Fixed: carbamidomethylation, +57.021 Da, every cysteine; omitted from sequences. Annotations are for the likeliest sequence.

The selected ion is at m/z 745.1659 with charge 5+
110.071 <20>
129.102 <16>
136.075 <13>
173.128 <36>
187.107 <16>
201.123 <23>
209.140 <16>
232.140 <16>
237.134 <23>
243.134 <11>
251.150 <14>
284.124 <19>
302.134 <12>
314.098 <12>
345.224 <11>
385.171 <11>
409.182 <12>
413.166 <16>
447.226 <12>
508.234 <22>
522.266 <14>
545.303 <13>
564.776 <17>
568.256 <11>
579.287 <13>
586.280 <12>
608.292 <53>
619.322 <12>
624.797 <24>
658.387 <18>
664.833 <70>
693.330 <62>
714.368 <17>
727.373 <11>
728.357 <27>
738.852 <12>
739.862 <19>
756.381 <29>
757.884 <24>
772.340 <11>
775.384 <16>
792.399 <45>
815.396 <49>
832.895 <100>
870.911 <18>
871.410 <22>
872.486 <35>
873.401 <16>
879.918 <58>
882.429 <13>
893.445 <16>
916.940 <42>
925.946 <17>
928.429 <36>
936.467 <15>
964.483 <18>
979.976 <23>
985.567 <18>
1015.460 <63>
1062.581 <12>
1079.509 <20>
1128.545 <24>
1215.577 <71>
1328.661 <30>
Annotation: none
Top hit: not identified

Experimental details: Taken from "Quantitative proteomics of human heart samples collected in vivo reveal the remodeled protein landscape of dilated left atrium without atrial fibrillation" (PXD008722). The sample was prepared from Homo sapiens. Sample conditions: material: right atrium biopsy; clinical group: mitral valve regurgitation; fraction: 10. Proteins were proteolysed with trypsin. The mass spectrometer used was Q Exactive, with HCD as the fragmentation method.